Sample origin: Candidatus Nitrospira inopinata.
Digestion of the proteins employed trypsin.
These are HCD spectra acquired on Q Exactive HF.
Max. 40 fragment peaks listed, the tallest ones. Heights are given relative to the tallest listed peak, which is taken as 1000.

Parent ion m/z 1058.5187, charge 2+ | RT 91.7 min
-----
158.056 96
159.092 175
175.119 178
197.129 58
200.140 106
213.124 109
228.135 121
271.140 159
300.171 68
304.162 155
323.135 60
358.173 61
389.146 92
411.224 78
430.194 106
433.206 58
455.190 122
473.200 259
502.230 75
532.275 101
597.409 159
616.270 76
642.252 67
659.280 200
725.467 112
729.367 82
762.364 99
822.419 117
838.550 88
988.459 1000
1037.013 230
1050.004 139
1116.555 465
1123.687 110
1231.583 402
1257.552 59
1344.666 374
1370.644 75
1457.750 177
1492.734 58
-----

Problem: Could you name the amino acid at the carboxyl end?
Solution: Arginine, symbol R.

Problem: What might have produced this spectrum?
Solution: (carb)-NLSDWLLDKPETEVEER (0.90)

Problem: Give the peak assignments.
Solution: 158.056 is b1, 159.092 is imm. W, 175.119 is y1, 271.140 is b2, 300.171 is internal WL, 304.162 is y2, 358.173 is b3, 389.146 is internal SDW, 433.206 is y3, 455.190 is b4-H2O, 473.200 is b4, 502.230 is internal LSDW, 532.275 is y4, 642.252 is b5-NH3, 659.280 is b5, 762.364 is y6, 822.419 is y13 2+, 988.459 is y8, 1050.004 is precursor-NH3 2+, 1116.555 is y9, 1231.583 is y10, 1344.666 is y11, 1457.750 is y12

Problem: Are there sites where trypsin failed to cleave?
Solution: Count: 0.

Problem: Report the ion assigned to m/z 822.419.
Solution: The identity of the m/z 822.419 peak is y13 2+: the last 13 residues (WLLDKPETEVEER), charge 2+.

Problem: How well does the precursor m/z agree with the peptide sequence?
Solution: By calculation the m/z is 1058.5133, which means an error of +5.1 ppm.